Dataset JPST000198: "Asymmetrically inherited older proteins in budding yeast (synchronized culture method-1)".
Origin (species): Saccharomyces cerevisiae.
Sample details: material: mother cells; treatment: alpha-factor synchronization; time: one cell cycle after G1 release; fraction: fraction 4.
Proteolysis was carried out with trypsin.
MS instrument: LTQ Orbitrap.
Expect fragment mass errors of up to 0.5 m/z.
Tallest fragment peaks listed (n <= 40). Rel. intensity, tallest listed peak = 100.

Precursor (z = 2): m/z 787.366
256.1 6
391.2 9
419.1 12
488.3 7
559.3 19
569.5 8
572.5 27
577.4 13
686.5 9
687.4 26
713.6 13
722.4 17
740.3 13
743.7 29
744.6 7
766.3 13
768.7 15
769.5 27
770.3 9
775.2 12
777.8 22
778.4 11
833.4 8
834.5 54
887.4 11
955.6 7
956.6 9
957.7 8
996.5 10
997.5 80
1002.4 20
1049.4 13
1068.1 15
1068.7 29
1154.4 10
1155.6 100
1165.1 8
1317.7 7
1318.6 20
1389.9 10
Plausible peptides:
1) SPAYSAYFDYLDR[Label:13C(6)] (prob. 99%)
PTMs: a heavy SILAC label on R13; Formula: C67[13C]6H98N16O23; Intensity explained: 68%; Cleavages seen: 8 of 12; Protein: Alpha-1,2 mannosyltransferase KTR1 (KTR1, P27810); Residues: 289-301; Species: Saccharomyces cerevisiae; Neutral mass: 1572.717 Da; Order not shown by the fragments: S1-P2, Y10-R13
Peak identities: b3 256.1, a4 or y3-H2O 391.2, b4 419.1, b5-H2O 488.3, b6-H2O 559.3, y9-H2O^2 569.5, y4 572.5, b6 577.4, y11-H2O^2 686.5, y5 687.4, b7-H2O 722.4, b7 740.3, precursor-H2O^2 778.4, y6 834.5, b8 887.4, y7 997.5, b9 1002.4, y8 1068.7, y9 1155.6, y10 1318.6, y11 1389.9